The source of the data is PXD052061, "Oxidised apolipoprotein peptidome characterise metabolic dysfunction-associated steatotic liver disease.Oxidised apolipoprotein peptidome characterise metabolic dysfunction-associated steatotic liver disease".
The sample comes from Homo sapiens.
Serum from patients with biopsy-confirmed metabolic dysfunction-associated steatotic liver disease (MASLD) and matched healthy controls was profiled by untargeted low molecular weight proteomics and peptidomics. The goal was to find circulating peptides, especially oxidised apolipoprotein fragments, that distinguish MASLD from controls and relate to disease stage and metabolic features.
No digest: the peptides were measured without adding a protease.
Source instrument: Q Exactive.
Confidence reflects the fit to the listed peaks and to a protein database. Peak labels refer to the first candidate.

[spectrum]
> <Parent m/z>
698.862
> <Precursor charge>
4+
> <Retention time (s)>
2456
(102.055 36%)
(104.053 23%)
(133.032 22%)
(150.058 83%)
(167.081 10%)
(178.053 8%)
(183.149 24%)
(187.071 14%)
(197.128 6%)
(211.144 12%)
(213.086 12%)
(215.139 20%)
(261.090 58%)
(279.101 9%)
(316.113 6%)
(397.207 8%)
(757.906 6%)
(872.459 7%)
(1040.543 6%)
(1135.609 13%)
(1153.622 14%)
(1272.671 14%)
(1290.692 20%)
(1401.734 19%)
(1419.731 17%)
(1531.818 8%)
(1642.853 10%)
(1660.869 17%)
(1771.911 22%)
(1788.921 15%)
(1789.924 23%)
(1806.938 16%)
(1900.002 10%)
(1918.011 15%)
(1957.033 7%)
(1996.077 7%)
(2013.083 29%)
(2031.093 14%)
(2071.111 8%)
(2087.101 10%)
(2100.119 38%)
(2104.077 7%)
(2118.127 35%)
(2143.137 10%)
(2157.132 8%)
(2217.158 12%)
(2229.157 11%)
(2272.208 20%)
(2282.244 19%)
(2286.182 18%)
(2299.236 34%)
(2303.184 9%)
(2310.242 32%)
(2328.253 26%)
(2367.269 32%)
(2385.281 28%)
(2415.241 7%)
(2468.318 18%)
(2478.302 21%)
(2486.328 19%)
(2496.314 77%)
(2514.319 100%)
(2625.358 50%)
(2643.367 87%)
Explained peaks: 150.058: y1+ +M | 279.101: y2+ +E | 1040.543: b9+ | 1153.622: b10+ +L | 1290.692: b11+ +H | 1419.731: b12+ +E | 1660.869: b14+ +LQ | 1789.924: b15+ +E | 1918.011: b16+ +K | 2031.093: b17+ +L | 2118.127: b18+ +S | 2328.253: b20+ +PL | 2385.281: b21+ +G | 2514.319: b22+ +E | 2643.367: b23+ +E | 261.090: y2-H2O+ | 1135.609: b10-H2O+ | 1272.671: b11-H2O+ | 1401.734: b12-H2O+ | 757.906: b13-H2O++ | 1642.853: b14-H2O+ | 1771.911: b15-H2O+ | 1900.002: b16-H2O+ | 2013.083: b17-H2O+ | 2100.119: b18-H2O+ | 2310.242: b20-H2O+ | 2367.269: b21-H2O+ | 2496.314: b22-H2O+ | 2625.358: b23-H2O+ | 102.055: a1+ | 215.139: a2+ | 2486.328: a22+ | 183.149: int PL-CO | 187.071: int EG | 211.144: int PL | 316.113: int GEE | 397.207: int PLGE | 104.053: imm(M)
Best hit: ELQEGARQKLHELQEKLSPLGEEM, 99%
Mods: none
Protein match: Apolipoprotein A-I (APOA1, P02647)
Observed mass: 2791.419 Da
Residues the ladder does not order: E1-K9, L13-Q14, P19-L20